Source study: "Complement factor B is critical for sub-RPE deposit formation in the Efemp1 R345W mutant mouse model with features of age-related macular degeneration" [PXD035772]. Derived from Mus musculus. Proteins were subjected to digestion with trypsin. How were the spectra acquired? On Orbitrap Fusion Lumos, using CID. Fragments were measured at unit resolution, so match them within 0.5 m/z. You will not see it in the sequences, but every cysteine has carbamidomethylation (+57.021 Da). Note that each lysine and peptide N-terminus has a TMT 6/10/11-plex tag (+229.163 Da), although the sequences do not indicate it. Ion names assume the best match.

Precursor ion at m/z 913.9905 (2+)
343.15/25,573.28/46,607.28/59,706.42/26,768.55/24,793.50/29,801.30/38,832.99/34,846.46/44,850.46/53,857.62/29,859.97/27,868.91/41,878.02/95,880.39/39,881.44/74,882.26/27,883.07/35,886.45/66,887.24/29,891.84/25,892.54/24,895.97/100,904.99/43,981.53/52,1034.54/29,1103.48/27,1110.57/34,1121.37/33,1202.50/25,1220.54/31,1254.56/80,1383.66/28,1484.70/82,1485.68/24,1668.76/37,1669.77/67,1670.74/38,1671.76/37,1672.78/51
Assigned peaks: b1 343.15; b3 573.28; y4 607.28; y5 706.42; y6 793.50; b6 846.46; y7 880.39; precursor-H2O^2 904.99; y8 981.53; b8 1034.54; b9-H2O 1103.48; y9 1110.57; b9 1121.37; b10-H2O 1202.50; b10 1220.54; y11 1254.56; y12 1383.66; y13 1484.70; y13 iso1 1485.68
Possible sequences:
1) LTEGSETSSVSSGK (prob. 0.99)
PTMs: only the fixed ones | Calculated monoisotopic mass: 1825.9675 Da | Error: -0.6 ppm | Matched intensity: 44% | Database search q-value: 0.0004 | Protein's organism: Mus musculus | Measured neutral mass: 1825.966 Da | Order not fixed by the main ion series: G4-S5, S11-K14